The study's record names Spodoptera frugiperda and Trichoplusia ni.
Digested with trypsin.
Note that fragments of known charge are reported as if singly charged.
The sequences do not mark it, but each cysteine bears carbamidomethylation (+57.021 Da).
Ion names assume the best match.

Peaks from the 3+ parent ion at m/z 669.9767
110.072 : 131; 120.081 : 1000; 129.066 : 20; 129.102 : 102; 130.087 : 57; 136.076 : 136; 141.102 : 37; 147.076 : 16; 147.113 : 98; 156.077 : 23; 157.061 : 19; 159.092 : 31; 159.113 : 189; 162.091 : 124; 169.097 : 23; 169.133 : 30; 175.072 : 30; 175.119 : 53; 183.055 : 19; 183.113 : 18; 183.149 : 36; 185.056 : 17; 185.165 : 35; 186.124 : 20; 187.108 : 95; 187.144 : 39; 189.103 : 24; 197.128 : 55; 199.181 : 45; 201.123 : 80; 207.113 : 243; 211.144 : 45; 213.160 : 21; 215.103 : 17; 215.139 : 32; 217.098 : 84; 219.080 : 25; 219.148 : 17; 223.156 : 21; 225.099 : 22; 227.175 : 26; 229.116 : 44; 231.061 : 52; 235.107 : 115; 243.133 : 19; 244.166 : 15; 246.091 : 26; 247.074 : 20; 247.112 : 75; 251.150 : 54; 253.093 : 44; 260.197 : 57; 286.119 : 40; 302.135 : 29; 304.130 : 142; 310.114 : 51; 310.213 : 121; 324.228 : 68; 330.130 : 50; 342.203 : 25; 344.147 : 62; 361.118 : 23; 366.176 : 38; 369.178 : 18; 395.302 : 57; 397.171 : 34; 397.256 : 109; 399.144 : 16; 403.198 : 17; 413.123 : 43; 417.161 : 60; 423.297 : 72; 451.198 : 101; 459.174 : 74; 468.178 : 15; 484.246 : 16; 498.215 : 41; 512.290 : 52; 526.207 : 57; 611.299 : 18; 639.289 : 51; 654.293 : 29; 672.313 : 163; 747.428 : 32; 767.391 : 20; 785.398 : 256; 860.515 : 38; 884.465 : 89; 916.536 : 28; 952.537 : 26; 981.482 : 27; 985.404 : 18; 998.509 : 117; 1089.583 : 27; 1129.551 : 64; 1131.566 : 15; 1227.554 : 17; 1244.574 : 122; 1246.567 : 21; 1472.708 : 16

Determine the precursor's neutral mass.
2006.908 Da, the result of (m/z minus 1.00728) times 3.

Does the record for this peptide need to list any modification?
No modifications to list.

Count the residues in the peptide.
Length: 17 residues.

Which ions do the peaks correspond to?
mz,ion
110.072,immonium H
120.081,immonium F
129.102,y1-H2O
130.087,y1-NH3
147.076,int. SS-CO
147.113,y1
157.061,int. SS-H2O
159.113,int. SV-CO
169.097,int. SV-H2O
175.072,int. SS
185.165,int. VL-CO
187.108,int. SV
201.123,int. DI-CO
207.113,a2
213.160,int. VL
215.103,int. VD
217.098,b2-H2O
219.080,int. DM-CO
223.156,int. HL-CO
225.099,int. DH-CO
229.116,int. DI
231.061,int. DD
235.107,b2
246.091,int. MN
247.074,int. DM
251.150,int. HL
253.093,int. DH
260.197,y2
302.135,int. SVD
304.130,b3-H2O
330.130,int. VDD
344.147,int. DDI
361.118,int. DMN
366.176,int. DHL
397.256,y3
403.198,b4-H2O
413.123,int. CDH
417.161,int. SVDD
459.174,int. DDID
526.207,int. LCDH
672.313,y5
767.391,y6-H2O
785.398,y6
884.465,y7
981.482,y8-NH3
998.509,y8
1129.551,y9
1227.554,y10-NH3
1244.574,y10

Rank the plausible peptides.
FSSVDDIDMNVLCDHLK, confident

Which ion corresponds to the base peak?
The annotation at m/z 120.081 is immonium F, which stands for the immonium ion of phenylalanine.

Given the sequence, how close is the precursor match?
The theoretical value, m/z 669.9765, yields a relative error of +0.3 ppm.